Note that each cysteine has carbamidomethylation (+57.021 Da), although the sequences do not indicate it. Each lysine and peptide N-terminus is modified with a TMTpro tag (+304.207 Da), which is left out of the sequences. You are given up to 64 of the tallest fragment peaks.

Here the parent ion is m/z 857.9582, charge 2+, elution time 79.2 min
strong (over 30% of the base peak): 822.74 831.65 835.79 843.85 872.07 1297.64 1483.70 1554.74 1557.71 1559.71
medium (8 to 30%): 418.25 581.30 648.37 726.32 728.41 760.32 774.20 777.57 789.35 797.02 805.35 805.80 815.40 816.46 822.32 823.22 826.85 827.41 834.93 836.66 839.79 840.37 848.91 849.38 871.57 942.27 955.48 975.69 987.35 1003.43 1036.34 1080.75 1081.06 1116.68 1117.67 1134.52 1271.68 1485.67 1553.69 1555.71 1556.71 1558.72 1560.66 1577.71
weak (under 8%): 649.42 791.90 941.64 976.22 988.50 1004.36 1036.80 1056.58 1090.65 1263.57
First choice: LYFNITTNPDGR 99%
Intensity explained: 21%
Bond coverage: 7 of 11
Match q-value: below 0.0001
Species: Streptomyces formicae
Observed mass: 1713.902 Da
Ion assignments: 418.25 -> b1 | 581.30 -> b2 | 728.41 -> b3 | 760.32 -> y7 | 848.91 -> parent-H2O++ | 955.48 -> b5 | 987.35 -> y9 | 988.50 -> y9 iso1 | 1056.58 -> b6 | 1134.52 -> y10 | 1271.68 -> b8 | 1297.64 -> y11 | 1483.70 -> b10

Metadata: Species of origin: Streptomyces formicae. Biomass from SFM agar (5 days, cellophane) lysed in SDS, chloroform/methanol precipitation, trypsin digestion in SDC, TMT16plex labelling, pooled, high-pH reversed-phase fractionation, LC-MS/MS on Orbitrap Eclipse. Sample details: material: whole-cell biomass; medium: SFM agar; time: 5 days growth. The peptides result from digestion with trypsin. MS/MS on Orbitrap Eclipse, fragmentation by CID. Fragment tolerance: 0.5 m/z.